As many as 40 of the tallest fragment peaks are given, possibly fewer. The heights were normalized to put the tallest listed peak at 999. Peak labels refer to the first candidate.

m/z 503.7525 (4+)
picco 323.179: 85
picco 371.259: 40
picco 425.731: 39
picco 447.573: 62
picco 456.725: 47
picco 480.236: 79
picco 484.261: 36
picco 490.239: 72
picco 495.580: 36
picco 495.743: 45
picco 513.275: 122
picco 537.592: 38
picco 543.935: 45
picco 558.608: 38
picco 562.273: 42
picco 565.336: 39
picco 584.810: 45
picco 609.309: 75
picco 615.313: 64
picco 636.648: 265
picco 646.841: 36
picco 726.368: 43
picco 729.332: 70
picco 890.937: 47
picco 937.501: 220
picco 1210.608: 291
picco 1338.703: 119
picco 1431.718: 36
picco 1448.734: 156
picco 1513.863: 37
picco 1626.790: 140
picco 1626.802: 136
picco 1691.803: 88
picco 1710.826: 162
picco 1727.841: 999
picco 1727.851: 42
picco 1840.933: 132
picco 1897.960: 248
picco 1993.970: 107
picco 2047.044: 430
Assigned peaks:
  565.34 y4
  425.73 y7²⁺
  937.50 y8
  1210.61 y10
  1338.70 y11
  1626.79 y13
  1727.84 y14
  1840.93 y15
  1897.96 y16
  323.18 y5-NH3²⁺
  1448.73 y12-H2O
  1710.83 y14-NH3
Top candidate: NGITC(cam)QKWSSTSPHRPR
Certainty: 99%
Mods: carbamidomethylation on C5
Elemental formula: C84H134N30O26S
Calculated mass: 2010.9806 Da
Precursor mass error: +0.1 ppm
Share of listed intensity explained: 54%
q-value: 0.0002
Source protein: Plasminogen (PLG, P00747)
Position in protein: 120-136
Precursor neutral mass: 2010.981 Da
Order not fixed by the main ion series: C5-Q6, W8-S9, T11-P13, H14-R17

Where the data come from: The sample derives from Homo sapiens. For digestion, trypsin was used. The spectra were recorded on timsTOF Pro. The software merged each recognised isotope cluster into one peak at charge 1.